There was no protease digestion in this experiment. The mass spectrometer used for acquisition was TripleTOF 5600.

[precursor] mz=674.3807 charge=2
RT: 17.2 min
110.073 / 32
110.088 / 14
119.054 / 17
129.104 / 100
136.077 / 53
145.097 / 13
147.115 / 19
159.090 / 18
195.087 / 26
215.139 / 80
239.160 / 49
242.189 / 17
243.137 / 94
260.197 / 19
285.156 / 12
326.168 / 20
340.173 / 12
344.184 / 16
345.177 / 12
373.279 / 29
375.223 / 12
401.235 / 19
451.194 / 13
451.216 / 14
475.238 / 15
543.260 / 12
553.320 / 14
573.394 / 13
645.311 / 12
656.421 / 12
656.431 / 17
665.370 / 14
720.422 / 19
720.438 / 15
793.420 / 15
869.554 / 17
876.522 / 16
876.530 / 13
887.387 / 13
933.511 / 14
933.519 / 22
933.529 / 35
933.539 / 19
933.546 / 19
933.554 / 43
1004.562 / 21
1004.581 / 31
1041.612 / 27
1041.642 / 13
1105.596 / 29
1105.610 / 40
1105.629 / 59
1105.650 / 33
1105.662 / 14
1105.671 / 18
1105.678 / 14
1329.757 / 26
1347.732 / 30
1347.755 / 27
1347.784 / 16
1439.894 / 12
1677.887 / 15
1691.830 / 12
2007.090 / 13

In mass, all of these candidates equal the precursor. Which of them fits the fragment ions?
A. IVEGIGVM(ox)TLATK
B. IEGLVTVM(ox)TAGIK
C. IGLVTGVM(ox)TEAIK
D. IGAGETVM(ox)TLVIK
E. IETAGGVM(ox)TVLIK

E, IETAGGVM(ox)TVLIK. A count of matched b and y ions gives 1 for A, 5 for B, 2 for C, 4 for D and 12 for E.

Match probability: 0.99
Fragment matches: 129.104 [y1-H2O], 147.115 [y1], 215.139 [a2], 242.189 [y2-H2O], 243.137 [b2], 260.197 [y2], 285.156 [int(AGGV)], 326.168 [b3-H2O], 344.184 [b3], 373.279 [y3], 553.320 [y11²⁺], 573.394 [y5], 656.431 [y6-CH4SO], 665.370 [prec-H2O²⁺], 720.438 [y6], 876.522 [y8], 933.546 [y9], 1004.581 [y10], 1105.629 [y11], 1347.755 [prec]